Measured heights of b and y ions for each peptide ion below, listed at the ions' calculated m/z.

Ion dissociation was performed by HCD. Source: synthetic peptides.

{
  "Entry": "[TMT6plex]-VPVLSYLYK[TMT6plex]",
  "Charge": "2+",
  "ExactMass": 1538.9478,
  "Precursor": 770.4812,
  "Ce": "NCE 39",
  "ions": {"329.24": [100, "b1"], "376.28": [29, "y1"], "426.29": [4, "b2"], "525.36": [8, "b3"], "539.34": [31, "y2"], "606.37": [1, "y8^2"], "638.44": [7, "b4"], "652.42": [19, "y3"], "725.48": [6, "b5"], "815.49": [10, "y4"], "888.54": [4, "b6"], "902.52": [17, "y5"], "1001.62": [3, "b7"], "1015.60": [9, "y6"], "1114.67": [2, "y7"], "1164.69": [1, "b8"], "1211.72": [32, "y8"]}
}

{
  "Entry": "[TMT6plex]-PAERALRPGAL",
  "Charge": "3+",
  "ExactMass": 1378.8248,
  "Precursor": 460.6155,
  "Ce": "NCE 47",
  "ions": {"132.10": [70, "y1"], "203.14": [19, "y2"], "260.16": [4, "y3"], "327.22": [5, "b1"], "342.21": [51, "b4^2"], "357.21": [48, "y4"], "377.72": [26, "b5^2"], "398.26": [100, "b2"], "427.27": [8, "y8^2"], "434.27": [25, "b6^2"], "513.31": [40, "y5"], "527.30": [51, "b3"], "626.40": [20, "y6"], "683.40": [4, "b4"], "697.44": [33, "y7"], "754.44": [3, "b5"], "867.52": [9, "b6"]}
}

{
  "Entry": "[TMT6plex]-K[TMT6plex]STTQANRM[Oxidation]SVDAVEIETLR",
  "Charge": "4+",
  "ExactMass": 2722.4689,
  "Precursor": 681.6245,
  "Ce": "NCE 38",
  "ions": {"175.12": [100, "y1"], "288.20": [9, "y2"], "294.22": [16, "b1^2"], "337.73": [7, "b2^2"], "388.26": [12, "b3^2"], "389.25": [37, "y3"], "438.78": [12, "b4^2"], "449.27": [19, "b8^3"], "502.81": [26, "b5^2"], "518.29": [26, "y4"], "527.29": [5, "b10^3"], "538.33": [26, "b6^2"], "587.43": [5, "b1"], "595.35": [37, "b7^2"], "598.66": [23, "b12^3"], "622.34": [16, "b13^3"], "631.38": [44, "y5"], "655.36": [23, "b14^3"], "698.37": [14, "b15^3"], "760.42": [35, "y6"], "859.49": [16, "y7"], "897.48": [5, "b12^2"], "930.53": [49, "y8"], "933.00": [5, "b13^2"], "1045.55": [16, "y9"], "1144.62": [12, "y10"], "1231.65": [7, "y11"]}
}

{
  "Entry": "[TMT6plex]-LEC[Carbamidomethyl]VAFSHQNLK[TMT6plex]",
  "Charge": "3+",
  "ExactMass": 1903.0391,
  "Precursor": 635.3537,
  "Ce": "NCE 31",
  "ions": {"343.25": [5, "b1"], "376.28": [86, "y1"], "434.76": [61, "y5^2"], "472.30": [5, "b2"], "478.28": [23, "y6^2"], "489.36": [37, "y2"], "551.81": [7, "y7^2"], "587.30": [27, "b8^2"], "603.40": [100, "y3"], "632.33": [8, "b3"], "651.33": [82, "b9^2"], "708.35": [40, "b10^2"], "716.88": [4, "y10^2"], "731.46": [81, "y4"], "764.89": [40, "b11^2"], "781.40": [5, "y11^2"], "802.43": [57, "b5"], "868.52": [14, "y5"], "949.50": [43, "b6"], "955.55": [7, "y6"], "1036.53": [70, "b7"], "1173.59": [7, "b8"]}
}

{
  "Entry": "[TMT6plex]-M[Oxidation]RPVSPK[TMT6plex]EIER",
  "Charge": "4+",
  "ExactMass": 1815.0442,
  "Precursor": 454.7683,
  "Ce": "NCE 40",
  "ions": {"175.12": [100, "y1"], "267.16": [3, "b2^2"], "304.16": [7, "y2"], "334.20": [2, "y6^3"], "377.21": [1, "b1"], "408.73": [2, "b5^2"], "417.25": [23, "y3"], "424.26": [6, "b7^3"], "428.59": [2, "y9^3"], "452.28": [69, "y5^2"], "467.28": [4, "b8^3"], "480.62": [23, "y10^3"], "500.80": [71, "y6^2"], "544.32": [66, "y7^2"], "546.29": [12, "y4"], "547.98": [1, "b10^3"], "593.85": [20, "y8^2"], "642.38": [59, "y9^2"], "720.43": [15, "y10^2"], "729.43": [1, "b4"], "903.55": [1, "y5"], "913.51": [5, "b6"], "1000.60": [4, "y6"], "1087.63": [4, "y7"], "1186.70": [1, "y8"]}
}

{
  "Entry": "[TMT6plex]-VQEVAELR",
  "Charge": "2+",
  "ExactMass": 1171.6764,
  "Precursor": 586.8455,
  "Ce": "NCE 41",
  "ions": {"175.12": [65, "y1"], "288.20": [100, "y2"], "329.24": [31, "b1"], "417.25": [3, "y3"], "457.30": [21, "b2"], "488.28": [6, "y4"], "586.34": [73, "b3"], "587.35": [52, "y5"], "685.41": [45, "b4"], "716.39": [8, "y6"], "756.45": [45, "b5"], "844.45": [23, "y7"], "885.49": [42, "b6"]}
}

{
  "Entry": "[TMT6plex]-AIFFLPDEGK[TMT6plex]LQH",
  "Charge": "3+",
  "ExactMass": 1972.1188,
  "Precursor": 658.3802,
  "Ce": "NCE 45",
  "ions": {"156.08": [73, "y1"], "284.14": [2, "y2"], "301.21": [80, "b1"], "397.22": [2, "y3"], "414.29": [100, "b2"], "561.36": [93, "b3"], "708.43": [32, "b4"], "811.50": [2, "y5"], "821.51": [6, "b5"], "940.54": [1, "y6"], "1152.62": [2, "y8"]}
}

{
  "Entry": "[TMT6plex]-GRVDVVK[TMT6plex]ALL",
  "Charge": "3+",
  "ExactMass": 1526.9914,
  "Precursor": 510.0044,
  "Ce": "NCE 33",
  "ions": {"132.10": [4, "y1"], "222.15": [4, "b2^2"], "245.19": [3, "y2"], "329.20": [100, "b4^2"], "378.73": [9, "b5^2"], "428.27": [7, "b6^2"], "606.90": [3, "b7^2"], "642.41": [3, "b8^2"], "673.48": [9, "y4"], "698.96": [2, "b9^2"], "772.55": [6, "y5"], "871.62": [27, "y6"]}
}